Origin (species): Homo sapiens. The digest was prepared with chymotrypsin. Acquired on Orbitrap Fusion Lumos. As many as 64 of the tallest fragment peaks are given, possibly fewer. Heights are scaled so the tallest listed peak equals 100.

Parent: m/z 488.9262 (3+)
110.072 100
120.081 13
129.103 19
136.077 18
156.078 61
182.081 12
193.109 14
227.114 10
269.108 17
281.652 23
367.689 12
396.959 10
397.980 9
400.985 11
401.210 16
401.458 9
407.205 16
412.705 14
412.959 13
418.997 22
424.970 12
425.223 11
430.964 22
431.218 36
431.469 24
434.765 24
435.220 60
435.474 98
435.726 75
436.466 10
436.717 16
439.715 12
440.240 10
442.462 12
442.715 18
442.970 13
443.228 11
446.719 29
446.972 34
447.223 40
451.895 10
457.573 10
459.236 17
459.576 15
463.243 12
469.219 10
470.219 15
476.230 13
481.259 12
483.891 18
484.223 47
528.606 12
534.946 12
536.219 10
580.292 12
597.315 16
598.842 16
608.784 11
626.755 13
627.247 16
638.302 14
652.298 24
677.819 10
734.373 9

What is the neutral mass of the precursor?
The calculation (m/z − 1.00728) × 3 returns 1463.757 Da.

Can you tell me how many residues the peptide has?
It contains 13 residues.

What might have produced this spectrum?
{"HMIVIHHKGGQAH": "99%"}

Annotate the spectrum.
110.07 [imm. H], 156.08 [y1], 227.11 [y2], 269.11 [b2], 367.69 [y7++], 463.24 [b4-H2O], 469.22 [y5], 481.26 [b4], 580.29 [y6-NH3], 597.32 [y6], 598.84 [y11++], 734.37 [y7]

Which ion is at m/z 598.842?
That's y11++ at m/z 598.842, in other words the last 11 residues (IVIHHKGGQAH), charge 2+.

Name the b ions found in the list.
b2 and b4.